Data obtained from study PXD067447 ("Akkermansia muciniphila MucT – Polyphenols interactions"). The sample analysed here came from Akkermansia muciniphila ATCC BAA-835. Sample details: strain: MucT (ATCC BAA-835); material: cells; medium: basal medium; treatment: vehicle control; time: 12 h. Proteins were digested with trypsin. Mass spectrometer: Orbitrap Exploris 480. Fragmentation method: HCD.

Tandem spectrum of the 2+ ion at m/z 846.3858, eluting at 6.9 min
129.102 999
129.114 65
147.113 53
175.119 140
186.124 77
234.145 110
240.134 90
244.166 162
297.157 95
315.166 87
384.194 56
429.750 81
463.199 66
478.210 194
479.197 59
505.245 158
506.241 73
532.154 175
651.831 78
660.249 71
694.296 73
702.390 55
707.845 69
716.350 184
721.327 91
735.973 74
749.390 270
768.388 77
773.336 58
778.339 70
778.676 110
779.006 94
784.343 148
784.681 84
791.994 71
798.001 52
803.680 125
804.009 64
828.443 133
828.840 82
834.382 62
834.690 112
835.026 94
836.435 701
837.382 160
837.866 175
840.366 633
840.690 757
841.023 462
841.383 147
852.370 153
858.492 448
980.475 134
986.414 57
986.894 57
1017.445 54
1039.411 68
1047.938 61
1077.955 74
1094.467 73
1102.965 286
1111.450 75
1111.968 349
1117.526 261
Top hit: MEEGKHKMKDACER
Reliability: 99%
Modifications: none
Calculated mass: 1690.7589 Da
Mass error: -1.1 ppm
Share of listed intensity explained: 17%
Backbone bonds with an ion: 8 of 13
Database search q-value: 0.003
From protein: Uncharacterized protein (Amuc_0883, B2UQI1)
Organism: Akkermansia muciniphila
Assignments:
175.119 y1
478.210 y4
721.327 y6
852.370 y7
980.475 y8
1117.526 y9
651.831 y11++
716.350 y12++
707.845 y12-NH3++
694.296 b6-H2O
837.382 p-H2O++
837.866 p-NH3++
129.114 R immonium